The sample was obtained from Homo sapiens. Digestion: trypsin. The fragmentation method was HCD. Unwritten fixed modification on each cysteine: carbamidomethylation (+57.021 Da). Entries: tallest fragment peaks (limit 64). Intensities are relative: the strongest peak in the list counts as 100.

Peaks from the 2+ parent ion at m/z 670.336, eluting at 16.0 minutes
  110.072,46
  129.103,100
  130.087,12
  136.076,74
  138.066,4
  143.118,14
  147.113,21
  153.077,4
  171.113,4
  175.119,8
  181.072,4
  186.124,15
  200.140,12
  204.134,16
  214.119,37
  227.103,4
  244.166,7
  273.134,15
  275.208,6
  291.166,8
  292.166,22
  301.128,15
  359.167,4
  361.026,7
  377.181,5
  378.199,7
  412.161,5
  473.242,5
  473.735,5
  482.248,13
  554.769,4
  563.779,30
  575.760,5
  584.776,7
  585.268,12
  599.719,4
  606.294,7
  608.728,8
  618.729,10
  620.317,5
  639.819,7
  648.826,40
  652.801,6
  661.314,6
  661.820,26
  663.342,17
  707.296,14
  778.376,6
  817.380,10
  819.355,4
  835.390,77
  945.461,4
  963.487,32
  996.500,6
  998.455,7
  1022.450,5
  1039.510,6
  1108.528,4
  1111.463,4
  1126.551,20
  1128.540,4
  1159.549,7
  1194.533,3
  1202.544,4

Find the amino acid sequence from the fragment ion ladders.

From precursor m/z 670.336 and charge 2+, the neutral mass comes to 1338.657 Da.

Reading the y ions from the C-terminus, with water plus a proton (19.018) as the start:
y1 147.113: +128.095 = K
y2 204.134: +57.021 = G
y3 291.166: +87.032 = S
y4 378.199: +87.033 = S
y6 663.342: +285.143 = maybe E + R, or V + W; order not shown
y7 778.376: +115.034 = D
y8 835.390: +57.014 = G
y9 963.487: +128.097 = K
y10 1126.551: +163.064 = Y
From the last y ion to the intact peptide (MH+): 213.11 = maybe G + R, or N + V; order not shown

b series, read from the N-terminus, starting from a proton (1.007):
b2 214.119: +213.112 = maybe G + R, or N + V; order not shown
b3 377.181: +163.062 = Y

That gives <213.112>YKGD<285.143>SSGK; these steps do not settle the rest.

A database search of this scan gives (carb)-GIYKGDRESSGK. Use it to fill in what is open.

213.112: (carb)-GI, 213.111 by calculation
285.143: RE, 285.144 by calculation
Total: 1338.653 Da calculated, 1338.657 Da from the precursor.

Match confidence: very high
Identified fragments:
129.103 → y1-H2O+
130.087 → y1-NH3+
136.076 → imm Y
147.113 → y1+
186.124 → a2+
204.134 → y2+
214.119 → b2+
291.166 → y3+
292.166 → internal YK
377.181 → b3+
378.199 → y4+
473.242 → y9-H2O++
473.735 → y9-NH3++
482.248 → y9++
554.769 → y10-H2O++
563.779 → y10++
620.317 → y11++
661.820 → precursor-NH3++
663.342 → y6+
778.376 → y7+
817.380 → y8-H2O+
835.390 → y8+
963.487 → y9+
1126.551 → y10+